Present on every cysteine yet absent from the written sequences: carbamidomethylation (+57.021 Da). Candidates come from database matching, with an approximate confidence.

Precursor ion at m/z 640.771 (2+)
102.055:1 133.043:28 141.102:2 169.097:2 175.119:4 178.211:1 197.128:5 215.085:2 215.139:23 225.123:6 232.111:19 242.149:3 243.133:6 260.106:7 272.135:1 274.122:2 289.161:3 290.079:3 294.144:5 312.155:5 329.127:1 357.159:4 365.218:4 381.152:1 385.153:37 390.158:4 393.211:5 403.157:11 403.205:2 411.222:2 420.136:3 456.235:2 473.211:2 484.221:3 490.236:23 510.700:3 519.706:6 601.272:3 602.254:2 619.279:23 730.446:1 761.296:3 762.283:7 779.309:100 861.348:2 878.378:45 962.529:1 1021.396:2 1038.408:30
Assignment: ELCVCESNNR [99%]
Matched intensity: 87%
Neutral mass: 1279.527 Da
Peak annotations: 175.119 is y1+ | 289.161 is y2+ | 403.205 is y3+ | 490.236 is y4+ | 619.279 is y5+ | 779.309 is y6+ | 390.158 is y6++ | 878.378 is y7+ | 1038.408 is y8+ | 519.706 is y8++ | 243.133 is b2+ | 272.135 is y2-NH3+ | 473.211 is y4-NH3+ | 601.272 is y5-H2O+ | 602.254 is y5-NH3+ | 761.296 is y6-H2O+ | 762.283 is y6-NH3+ | 381.152 is y6-H2O++ | 861.348 is y7-NH3+ | 510.700 is y8-H2O++ | 225.123 is b2-H2O+ | 385.153 is b3-H2O+ | 484.221 is b4-H2O+ | 102.055 is a1+ | 215.139 is a2+ | 232.111 is internal CV-CO | 260.106 is internal CV | 274.122 is internal LC | 290.079 is internal CE | 420.136 is internal CVC | 133.043 is Imm-C(cam)

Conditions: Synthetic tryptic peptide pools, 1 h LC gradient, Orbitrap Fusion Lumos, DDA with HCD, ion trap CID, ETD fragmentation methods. Experimental condition: run type: standard; material: synthetic tryptic peptide pool. Method used for fragmentation: HCD. Sample: chemically synthesised peptides.